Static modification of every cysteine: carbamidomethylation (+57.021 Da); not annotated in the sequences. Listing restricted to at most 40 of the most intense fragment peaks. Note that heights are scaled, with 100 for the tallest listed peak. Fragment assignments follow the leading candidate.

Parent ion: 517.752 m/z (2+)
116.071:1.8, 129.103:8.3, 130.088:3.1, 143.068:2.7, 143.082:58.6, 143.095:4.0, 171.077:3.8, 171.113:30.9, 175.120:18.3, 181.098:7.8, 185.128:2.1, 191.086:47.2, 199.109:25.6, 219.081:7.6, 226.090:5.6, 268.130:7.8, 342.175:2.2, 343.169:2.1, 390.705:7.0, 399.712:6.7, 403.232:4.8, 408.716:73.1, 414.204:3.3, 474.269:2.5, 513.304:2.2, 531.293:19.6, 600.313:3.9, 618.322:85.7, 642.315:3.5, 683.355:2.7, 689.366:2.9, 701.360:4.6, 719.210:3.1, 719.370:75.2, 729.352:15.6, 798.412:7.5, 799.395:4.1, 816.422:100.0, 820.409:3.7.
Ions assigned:
175.120,y1
403.232,y3
474.269,y4
531.293,y5
618.322,y6
719.370,y7
816.422,y8
408.716,y8^2+
219.081,b2
600.313,y6-18
701.360,y7-18
798.412,y8-18
799.395,y8-17
399.712,y8-18^2+
191.086,a2
171.113,internal PT-28
181.098,internal PT-18
185.128,internal AI
199.109,internal PT
Interpretation: SMPTSGAIDR
How sure: 0.99
Modified residues: none
Backbone bonds with an ion: 7 of 9

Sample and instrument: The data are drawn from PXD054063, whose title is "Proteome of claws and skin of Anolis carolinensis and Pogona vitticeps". Species in the dataset: Anolis carolinensis and Pogona vitticeps. The study tests whether genes linked to claws (hair keratin homologs and epidermal differentiation complex genes EDYM1 and EDCCs) are expressed as proteins in lizard claws. Claws or claw-bearing toes and skin of the green anole and bearded dragon were compared by shotgun proteomics. Digestion was done with trypsin. The spectra come from Orbitrap Exploris 480, and fragmentation was by HCD.